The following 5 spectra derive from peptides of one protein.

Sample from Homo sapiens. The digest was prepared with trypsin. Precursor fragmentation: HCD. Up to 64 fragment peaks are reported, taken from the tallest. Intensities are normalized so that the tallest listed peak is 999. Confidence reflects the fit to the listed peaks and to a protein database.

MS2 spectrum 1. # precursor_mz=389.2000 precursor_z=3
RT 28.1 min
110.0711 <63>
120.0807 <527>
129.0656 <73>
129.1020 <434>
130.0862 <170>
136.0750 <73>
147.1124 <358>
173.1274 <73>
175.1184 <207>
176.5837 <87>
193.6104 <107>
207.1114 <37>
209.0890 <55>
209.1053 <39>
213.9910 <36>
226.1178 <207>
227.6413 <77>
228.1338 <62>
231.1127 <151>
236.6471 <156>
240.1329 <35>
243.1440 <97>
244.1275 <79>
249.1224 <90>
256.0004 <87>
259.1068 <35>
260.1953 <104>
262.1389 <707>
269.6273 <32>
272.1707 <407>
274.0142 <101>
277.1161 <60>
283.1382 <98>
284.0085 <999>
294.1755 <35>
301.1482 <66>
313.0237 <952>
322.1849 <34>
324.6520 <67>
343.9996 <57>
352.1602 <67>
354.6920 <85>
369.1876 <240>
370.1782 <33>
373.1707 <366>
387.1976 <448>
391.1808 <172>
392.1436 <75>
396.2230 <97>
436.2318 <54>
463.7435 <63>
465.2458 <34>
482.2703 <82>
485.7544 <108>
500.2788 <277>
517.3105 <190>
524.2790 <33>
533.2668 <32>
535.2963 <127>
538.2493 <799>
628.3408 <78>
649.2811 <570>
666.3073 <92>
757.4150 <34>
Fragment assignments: 120.0807 -> F immonium, 129.1020 -> y1-H2O, 130.0862 -> y1-NH3, 147.1124 -> y1, 226.1178 -> b2-NH3, 243.1440 -> b2, 244.1275 -> y2-H2O, 249.1224 -> FE-CO internal, 259.1068 -> FE-H2O internal, 262.1389 -> y2, 269.6273 -> y4 2+, 272.1707 -> a3, 277.1161 -> FE internal, 283.1382 -> b3-NH3, 324.6520 -> y5-H2O 2+, 369.1876 -> b4-H2O, 373.1707 -> y3-H2O, 387.1976 -> b4, 391.1808 -> y3, 392.1436 -> FED internal, 482.2703 -> b5-H2O, 500.2788 -> b5, 538.2493 -> y4, 628.3408 -> b6, 649.2811 -> y5-NH3, 666.3073 -> y5
Peptide call: NKGSLQFEDK, near certain, 99%

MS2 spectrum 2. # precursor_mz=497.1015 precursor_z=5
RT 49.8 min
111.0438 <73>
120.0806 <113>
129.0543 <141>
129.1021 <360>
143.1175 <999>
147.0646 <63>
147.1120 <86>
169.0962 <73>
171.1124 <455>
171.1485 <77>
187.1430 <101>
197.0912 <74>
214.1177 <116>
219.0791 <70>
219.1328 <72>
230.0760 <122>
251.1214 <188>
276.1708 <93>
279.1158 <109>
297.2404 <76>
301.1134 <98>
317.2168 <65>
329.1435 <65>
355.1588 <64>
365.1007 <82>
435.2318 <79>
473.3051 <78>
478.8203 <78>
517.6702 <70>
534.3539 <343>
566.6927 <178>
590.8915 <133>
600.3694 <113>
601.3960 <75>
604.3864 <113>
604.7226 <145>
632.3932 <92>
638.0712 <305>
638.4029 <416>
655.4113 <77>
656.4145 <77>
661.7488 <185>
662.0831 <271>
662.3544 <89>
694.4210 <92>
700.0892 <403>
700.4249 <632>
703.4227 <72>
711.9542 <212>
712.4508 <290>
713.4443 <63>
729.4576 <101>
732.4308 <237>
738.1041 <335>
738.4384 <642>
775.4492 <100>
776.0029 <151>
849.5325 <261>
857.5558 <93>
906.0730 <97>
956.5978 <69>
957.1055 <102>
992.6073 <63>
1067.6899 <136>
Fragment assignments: 120.0806 -> F immonium, 129.1021 -> y1-H2O, 143.1175 -> a2, 147.1120 -> y1, 171.1124 -> b2, 214.1177 -> VN internal, 230.0760 -> ND internal, 276.1708 -> FK internal, 301.1134 -> NDA internal, 317.2168 -> y3, 329.1435 -> VND internal, 473.3051 -> y5, 517.6702 -> y14 3+, 534.3539 -> y10 2+, 566.6927 -> y15 3+, 590.8915 -> y11 2+, 601.3960 -> y6, 604.3864 -> y16 3+, 604.7226 -> y16 3+ isotope, 638.0712 -> y17 3+, 638.4029 -> y17 3+ isotope, 655.4113 -> y12 2+, 661.7488 -> y18 3+, 662.0831 -> y18 3+ isotope, 700.0892 -> y19 3+, 700.4249 -> y19 3+ isotope, 711.9542 -> y13 2+, 712.4508 -> y13 2+ isotope, 729.4576 -> y7, 738.1041 -> y20 3+, 738.4384 -> y20 3+ isotope, 776.0029 -> y14 2+, 849.5325 -> y15 2+, 857.5558 -> y8, 906.0730 -> y16 2+, 956.5978 -> y17 2+, 957.1055 -> y17 2+ isotope, 1067.6899 -> y10
Peptide call: AVVNDATIFKLELPLKQKGVGLK, near certain, 99%

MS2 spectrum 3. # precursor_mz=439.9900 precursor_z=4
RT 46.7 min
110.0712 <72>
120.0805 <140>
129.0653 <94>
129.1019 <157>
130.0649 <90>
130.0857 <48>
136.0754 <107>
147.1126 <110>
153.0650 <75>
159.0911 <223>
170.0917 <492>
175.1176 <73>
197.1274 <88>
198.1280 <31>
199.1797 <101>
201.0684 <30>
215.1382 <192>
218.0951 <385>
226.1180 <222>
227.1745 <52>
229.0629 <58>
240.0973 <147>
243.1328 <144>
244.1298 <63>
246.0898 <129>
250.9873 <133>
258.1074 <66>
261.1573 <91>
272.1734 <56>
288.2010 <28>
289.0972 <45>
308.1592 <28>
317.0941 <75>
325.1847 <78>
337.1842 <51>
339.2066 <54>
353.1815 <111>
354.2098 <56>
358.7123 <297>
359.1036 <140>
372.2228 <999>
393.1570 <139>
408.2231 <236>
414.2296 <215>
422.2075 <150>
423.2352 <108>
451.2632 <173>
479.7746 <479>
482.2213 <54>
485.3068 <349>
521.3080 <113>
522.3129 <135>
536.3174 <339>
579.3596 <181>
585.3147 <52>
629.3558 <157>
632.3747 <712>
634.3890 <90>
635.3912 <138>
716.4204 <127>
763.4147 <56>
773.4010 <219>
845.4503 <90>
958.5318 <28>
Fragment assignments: 110.0712 -> H immonium, 136.0754 -> Y immonium, 159.0911 -> W immonium, 175.1176 -> y1, 240.0973 -> b2-H2O, 258.1074 -> b2, 288.2010 -> y2, 353.1815 -> b3-H2O, 358.7123 -> y5 2+, 414.2296 -> y6-H2O 2+, 423.2352 -> y6 2+, 451.2632 -> y3, 479.7746 -> y7 2+, 482.2213 -> b4-H2O, 536.3174 -> y8 2+, 579.3596 -> y4, 629.3558 -> y9 2+, 716.4204 -> y5, 845.4503 -> y6, 958.5318 -> y7
Peptide call: EQIEWLIEHKYIR, near certain, 99%

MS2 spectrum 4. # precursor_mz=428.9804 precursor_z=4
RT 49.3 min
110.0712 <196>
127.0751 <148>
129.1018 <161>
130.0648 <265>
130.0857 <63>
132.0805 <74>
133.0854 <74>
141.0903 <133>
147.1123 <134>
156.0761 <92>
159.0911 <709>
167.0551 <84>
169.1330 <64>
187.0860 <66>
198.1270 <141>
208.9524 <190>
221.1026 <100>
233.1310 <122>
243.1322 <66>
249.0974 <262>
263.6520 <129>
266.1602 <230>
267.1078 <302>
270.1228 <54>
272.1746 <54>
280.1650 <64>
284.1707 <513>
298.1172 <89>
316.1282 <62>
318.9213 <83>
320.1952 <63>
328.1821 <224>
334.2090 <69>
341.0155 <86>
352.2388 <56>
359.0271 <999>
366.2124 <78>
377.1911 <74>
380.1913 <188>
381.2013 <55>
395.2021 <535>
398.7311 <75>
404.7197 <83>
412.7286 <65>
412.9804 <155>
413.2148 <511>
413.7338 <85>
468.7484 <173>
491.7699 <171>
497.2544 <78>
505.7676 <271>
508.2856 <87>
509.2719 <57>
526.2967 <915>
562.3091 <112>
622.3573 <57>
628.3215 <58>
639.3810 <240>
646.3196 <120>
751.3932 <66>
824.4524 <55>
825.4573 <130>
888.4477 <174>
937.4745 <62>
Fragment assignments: 110.0712 -> H immonium, 129.1018 -> y1-H2O, 130.0857 -> y1-NH3, 147.1123 -> y1, 159.0911 -> W immonium, 233.1310 -> a2, 243.1322 -> IE internal, 249.0974 -> EH-H2O internal, 263.6520 -> y4 2+, 266.1602 -> y2-H2O, 267.1078 -> EH internal, 284.1707 -> y2, 298.1172 -> EW-H2O internal, 316.1282 -> EW internal, 320.1952 -> y5 2+, 380.1913 -> IEH internal, 395.2021 -> y3-H2O, 404.7197 -> y6-NH3 2+, 412.9804 -> precursor-CH4SO 4+, 413.2148 -> y3, 468.7484 -> y7-H2O 2+, 508.2856 -> y4-H2O, 509.2719 -> y4-NH3, 526.2967 -> y4, 622.3573 -> y5-NH3, 639.3810 -> y5, 646.3196 -> b5, 824.4524 -> b7-CH4SO, 825.4573 -> y6, 888.4477 -> b7, 937.4745 -> y7-NH3
Peptide call: M(+15.99)IKEQIEWLIEHK, near certain, 99%

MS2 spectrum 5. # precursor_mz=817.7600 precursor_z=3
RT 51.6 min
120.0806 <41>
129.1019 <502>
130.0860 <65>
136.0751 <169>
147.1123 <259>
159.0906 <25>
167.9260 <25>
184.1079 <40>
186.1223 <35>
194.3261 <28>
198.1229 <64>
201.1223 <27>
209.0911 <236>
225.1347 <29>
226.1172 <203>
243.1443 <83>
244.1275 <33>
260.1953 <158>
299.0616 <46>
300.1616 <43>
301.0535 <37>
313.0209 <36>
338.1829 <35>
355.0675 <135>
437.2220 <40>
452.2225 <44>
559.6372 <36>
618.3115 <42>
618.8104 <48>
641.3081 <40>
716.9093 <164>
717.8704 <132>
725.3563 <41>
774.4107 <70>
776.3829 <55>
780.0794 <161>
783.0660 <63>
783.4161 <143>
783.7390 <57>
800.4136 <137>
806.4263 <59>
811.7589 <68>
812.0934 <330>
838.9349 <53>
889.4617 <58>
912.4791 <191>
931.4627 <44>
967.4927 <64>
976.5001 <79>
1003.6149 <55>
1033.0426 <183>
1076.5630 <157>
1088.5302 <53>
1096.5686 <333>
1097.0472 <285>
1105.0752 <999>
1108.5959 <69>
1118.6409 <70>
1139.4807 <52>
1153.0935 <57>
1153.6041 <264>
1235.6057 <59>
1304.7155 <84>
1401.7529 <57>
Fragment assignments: 120.0806 -> F immonium, 129.1019 -> y1-H2O, 130.0860 -> y1-NH3, 147.1123 -> y1, 159.0906 -> W immonium, 186.1223 -> KG internal, 201.1223 -> SL internal, 225.1347 -> b2-H2O, 226.1172 -> b2-NH3, 243.1443 -> b2, 244.1275 -> DK internal, 260.1953 -> y2, 300.1616 -> b3, 716.9093 -> y11 2+, 774.4107 -> y12 2+, 811.7589 -> precursor-H2O 3+, 812.0934 -> precursor-NH3 3+, 838.9349 -> y13 2+, 912.4791 -> y14 2+, 967.4927 -> y15-H2O 2+, 976.5001 -> y15 2+, 1003.6149 -> y8, 1033.0426 -> y16 2+, 1076.5630 -> y17 2+, 1096.5686 -> b18 2+, 1105.0752 -> y18 2+, 1118.6409 -> y9, 1153.0935 -> b19 2+, 1304.7155 -> y10
Peptide call: NKGSLQFEDKWDFMRPIVLK, very likely, 90%

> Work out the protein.
Cullin-5 (CUL5, Q93034).

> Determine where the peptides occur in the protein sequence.
NKGSLQFEDK (9-18), NKGSLQFEDKWDFMRPIVLK (9-28), AVVNDATIFKLELPLKQKGVGLK (375-397), MIKEQIEWLIEHK (752-764), EQIEWLIEHKYIR (755-767).

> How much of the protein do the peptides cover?
8% coverage, from 59 of 780 residues.